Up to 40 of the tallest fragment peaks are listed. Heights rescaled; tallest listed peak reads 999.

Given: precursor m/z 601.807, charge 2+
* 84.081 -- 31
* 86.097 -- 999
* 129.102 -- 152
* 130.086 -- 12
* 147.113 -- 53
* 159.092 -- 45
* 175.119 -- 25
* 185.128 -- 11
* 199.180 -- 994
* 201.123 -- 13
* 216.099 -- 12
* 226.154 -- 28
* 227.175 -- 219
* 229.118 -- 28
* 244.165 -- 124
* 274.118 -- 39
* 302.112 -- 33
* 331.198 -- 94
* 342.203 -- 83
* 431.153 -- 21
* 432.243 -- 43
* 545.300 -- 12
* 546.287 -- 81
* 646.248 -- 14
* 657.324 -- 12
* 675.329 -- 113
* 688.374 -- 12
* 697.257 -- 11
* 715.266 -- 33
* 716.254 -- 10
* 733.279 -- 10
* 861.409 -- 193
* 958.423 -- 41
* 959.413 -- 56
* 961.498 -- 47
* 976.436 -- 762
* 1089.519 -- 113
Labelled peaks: 84.081 imm. K-NH3 | 86.097 imm. L/I | 129.102 y1-H2O | 130.086 y1-NH3 | 147.113 y1 | 159.092 imm. W | 199.180 a2 | 201.123 internal-LD-CO | 216.099 internal-NT | 226.154 y2-H2O | 227.175 b2 | 229.118 internal-LD | 244.165 y2 | 274.118 internal-DW-CO | 302.112 internal-DW | 331.198 y3 | 342.203 b3 | 431.153 internal-DWE | 432.243 y4 | 546.287 y5 | 657.324 b5 | 675.329 y6 | 861.409 y7 | 958.423 y8-H2O | 959.413 y8-NH3 | 976.436 y8 | 1089.519 y9
Call: ILDWENTSPK
Assignment confidence: near certain
Modifications: none
Intensity explained: 96%
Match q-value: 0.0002
Residues the ladder does not order: none

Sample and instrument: The peptides result from digestion with trypsin. MS instrument: Q Exactive HF.